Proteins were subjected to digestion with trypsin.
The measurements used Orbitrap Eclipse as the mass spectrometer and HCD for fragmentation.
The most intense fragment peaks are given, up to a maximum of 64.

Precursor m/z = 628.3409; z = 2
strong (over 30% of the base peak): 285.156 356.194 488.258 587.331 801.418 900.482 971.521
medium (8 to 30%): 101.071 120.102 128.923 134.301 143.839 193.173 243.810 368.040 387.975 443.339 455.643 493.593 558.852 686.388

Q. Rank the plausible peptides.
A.
1) VGQAVDVVGQAGR	almost certain

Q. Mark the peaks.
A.
801.418: y8
488.258: y5
587.331: y6
900.482: y9
971.521: y10
285.156: b3
356.194: b4
686.388: y7
101.071: immonium Q

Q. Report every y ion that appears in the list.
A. y5, y6, y7, y8, y9 and y10.

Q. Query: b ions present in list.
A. b3 and b4.

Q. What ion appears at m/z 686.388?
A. The signal at m/z 686.388 corresponds to y7, namely the last 7 residues (VVGQAGR), charge 1+.